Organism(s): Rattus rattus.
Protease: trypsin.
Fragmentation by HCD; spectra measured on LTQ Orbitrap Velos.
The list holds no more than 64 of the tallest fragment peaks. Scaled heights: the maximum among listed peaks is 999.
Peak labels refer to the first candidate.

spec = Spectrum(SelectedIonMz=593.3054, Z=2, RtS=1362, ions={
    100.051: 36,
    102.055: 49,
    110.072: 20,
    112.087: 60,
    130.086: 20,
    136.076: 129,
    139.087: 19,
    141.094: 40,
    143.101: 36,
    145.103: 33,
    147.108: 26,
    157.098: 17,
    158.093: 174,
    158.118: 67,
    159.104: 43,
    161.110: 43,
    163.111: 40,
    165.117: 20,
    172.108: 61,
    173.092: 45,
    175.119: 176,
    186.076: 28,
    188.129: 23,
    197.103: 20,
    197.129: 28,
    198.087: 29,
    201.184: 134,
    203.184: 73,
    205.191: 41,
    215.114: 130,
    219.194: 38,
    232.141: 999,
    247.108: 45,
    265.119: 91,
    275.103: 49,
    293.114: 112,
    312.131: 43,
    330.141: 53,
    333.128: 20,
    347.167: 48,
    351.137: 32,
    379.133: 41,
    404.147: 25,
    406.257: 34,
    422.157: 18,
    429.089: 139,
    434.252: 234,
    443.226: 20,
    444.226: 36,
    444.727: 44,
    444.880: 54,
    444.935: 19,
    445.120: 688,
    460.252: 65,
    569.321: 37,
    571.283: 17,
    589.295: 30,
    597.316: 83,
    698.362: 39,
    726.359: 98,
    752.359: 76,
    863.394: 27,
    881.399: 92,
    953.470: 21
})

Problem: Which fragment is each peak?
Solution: 102.055 [imm E]; 112.087 [imm R-NH3]; 136.076 [imm Y]; 158.093 [y1-NH3]; 175.119 [y1]; 215.114 [y2-NH3]; 232.141 [y2]; 265.119 [int(YE-CO)]; 275.103 [int(YE-H2O)]; 293.114 [int(YE)]; 330.141 [y3-NH3]; 347.167 [y3]; 406.257 [a1]; 434.252 [b1]; 443.226 [y4-NH3]; 460.252 [y4]; 569.321 [a2]; 571.283 [y5-H2O]; 589.295 [y5]; 597.316 [b2]; 698.362 [a3]; 726.359 [b3]; 752.359 [y6]

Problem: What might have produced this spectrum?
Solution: (itraq8)-EYEIDGR
Assignment confidence: high